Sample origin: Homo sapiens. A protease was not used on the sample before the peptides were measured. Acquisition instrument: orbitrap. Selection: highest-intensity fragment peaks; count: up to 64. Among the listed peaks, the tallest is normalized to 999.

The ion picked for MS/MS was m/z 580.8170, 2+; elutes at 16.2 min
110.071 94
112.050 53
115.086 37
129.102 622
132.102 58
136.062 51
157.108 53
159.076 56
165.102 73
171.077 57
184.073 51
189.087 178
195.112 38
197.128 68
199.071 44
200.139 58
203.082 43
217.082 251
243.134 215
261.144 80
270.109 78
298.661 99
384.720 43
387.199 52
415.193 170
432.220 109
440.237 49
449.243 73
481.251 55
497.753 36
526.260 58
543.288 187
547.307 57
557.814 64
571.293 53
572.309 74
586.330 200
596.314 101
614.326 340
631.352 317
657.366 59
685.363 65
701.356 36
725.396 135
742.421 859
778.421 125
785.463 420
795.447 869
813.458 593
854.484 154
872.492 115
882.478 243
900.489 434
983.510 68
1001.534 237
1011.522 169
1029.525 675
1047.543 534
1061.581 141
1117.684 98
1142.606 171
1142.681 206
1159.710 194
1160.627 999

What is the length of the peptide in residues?
10 residues long.

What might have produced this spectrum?
1. REEKAKASEL | near certain

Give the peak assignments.
y(1) 132.102 | AS internal 159.076 | SE-CO internal 189.087 | SE-H2O internal 199.071 | KA internal 200.139 | SE internal 217.082 | y(2)-H2O 243.134 | y(2) 261.144 | b(5)-H2O++ 298.661 | a(3) 387.199 | b(3) 415.193 | b(4)-NH3 526.260 | b(4) 543.288 | y(5) 547.307 | precursor-NH3++ 572.309 | a(5) 586.330 | b(5)-H2O 596.314 | b(5) 614.326 | b(6)-NH3 725.396 | b(6) 742.421 | a(7) 785.463 | b(7)-H2O 795.447 | b(7) 813.458 | a(8) 872.492 | b(8)-H2O 882.478 | b(8) 900.489 | a(9) 1001.534 | b(9)-H2O 1011.522 | b(9) 1029.525 | precursor 1160.627

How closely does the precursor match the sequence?
Calculated m/z 580.8171 implies an error of -0.2 ppm.